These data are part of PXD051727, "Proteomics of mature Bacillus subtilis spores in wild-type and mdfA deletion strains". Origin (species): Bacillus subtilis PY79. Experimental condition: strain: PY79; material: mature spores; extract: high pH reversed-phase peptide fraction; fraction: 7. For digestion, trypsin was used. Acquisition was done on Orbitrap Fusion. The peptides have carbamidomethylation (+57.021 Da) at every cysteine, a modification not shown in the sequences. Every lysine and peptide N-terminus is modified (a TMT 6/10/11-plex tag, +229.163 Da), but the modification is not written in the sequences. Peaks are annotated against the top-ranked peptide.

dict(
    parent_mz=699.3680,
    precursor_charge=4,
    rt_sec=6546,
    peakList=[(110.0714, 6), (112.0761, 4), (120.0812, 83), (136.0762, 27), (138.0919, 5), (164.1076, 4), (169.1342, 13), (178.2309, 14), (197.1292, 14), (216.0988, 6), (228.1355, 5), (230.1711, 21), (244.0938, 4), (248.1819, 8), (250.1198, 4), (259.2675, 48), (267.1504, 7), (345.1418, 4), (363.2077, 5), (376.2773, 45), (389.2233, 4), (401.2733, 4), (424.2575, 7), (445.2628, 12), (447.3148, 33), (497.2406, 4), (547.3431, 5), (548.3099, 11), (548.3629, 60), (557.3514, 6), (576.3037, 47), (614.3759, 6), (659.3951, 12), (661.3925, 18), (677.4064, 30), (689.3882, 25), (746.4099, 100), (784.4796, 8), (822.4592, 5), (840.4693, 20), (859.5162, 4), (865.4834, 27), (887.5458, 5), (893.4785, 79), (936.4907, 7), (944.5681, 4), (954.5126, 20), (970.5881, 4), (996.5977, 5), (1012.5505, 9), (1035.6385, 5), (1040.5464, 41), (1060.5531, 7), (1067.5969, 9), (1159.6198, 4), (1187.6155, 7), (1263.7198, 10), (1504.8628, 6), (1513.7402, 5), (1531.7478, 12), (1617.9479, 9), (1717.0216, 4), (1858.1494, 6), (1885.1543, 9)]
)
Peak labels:
- y1, 376.2773
- y2, 447.3148
- y3, 548.3629
- y4, 677.4064
- y5, 840.4693
- y6, 954.5126
- y7, 1067.5969
- y9, 1263.7198
- b3, 445.2628
- b4, 576.3037
- b5, 689.3882
- b6, 746.4099
- b7, 893.4785
- b8, 1040.5464
- b9, 1187.6155
- b12, 1531.7478
- y4-H2O, 659.3951
- y5-H2O, 822.4592
- b12-H2O, 1513.7402
- a4, 548.3099
- a5, 661.3925
- a7, 865.4834
- a8, 1012.5505
- a9, 1159.6198
- internal PV-CO, 169.1342
- internal PV, 197.1292
- internal TN, 216.0988
- internal IN, 228.1355
- internal NE, 244.0938
- internal TNE, 345.1418
- internal PVIN, 424.2575
- immonium F, 120.0812
- immonium Y, 136.0762
- tag ion, 230.1711
Top candidate: AGSMIGFFFTNEPVINYETAK
Assignment confidence: 99%
Modifications: only the fixed ones; Elemental formula: C124[13C]8H198N26[15N]2O36S; Mass error: -0.9 ppm; Intensity explained: 79%; Protein: Glutamate-1-semialdehyde 2,1-aminomutase (hemL, P30949); Location: 353-373; Measured neutral mass: 2793.443 Da; Order taken from the database: A1-S3, T10-E12, P13-V14